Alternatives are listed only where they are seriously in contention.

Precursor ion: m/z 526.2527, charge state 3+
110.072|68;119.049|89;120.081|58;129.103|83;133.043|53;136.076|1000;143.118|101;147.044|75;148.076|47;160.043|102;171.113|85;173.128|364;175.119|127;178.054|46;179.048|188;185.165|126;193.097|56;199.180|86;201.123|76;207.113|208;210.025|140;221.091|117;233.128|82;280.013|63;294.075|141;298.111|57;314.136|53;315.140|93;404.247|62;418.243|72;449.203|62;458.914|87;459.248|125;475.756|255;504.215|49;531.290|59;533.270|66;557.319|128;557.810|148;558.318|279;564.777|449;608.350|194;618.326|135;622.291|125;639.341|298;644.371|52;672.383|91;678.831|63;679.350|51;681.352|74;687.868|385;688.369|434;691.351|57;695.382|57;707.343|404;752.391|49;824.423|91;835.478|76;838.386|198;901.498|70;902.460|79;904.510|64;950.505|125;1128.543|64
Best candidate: YGIDPEKRNPLDC(cam) - 99%
Intensity explained: 32%
Bond coverage: 8 of 12
From protein: Pyruvate dehydrogenase E1 component (aceE, Q59637)
Neutral mass: 1575.736 Da
Order not shown by the fragments: P5-E6, K7-N9, P10-L11
Peak identities: 133.043 is C(cam) immonium, 136.076 is Y immonium, 179.048 is y1, 193.097 is a2, 221.091 is b2, 294.075 is y2, 449.203 is b4, 504.215 is y4, 564.777 is y9++, 622.291 is y10++, 678.831 is y11++, 707.343 is y12++, 902.460 is y7, 1128.543 is y9

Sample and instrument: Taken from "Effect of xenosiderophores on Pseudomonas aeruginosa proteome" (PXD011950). Source organism: Pseudomonas aeruginosa PAO1. Sample conditions: strain: PAO1; material: cell lysate; medium: iron-starvation medium. The protein sample was treated with trypsin for digestion. Analysis was carried out on Q Exactive.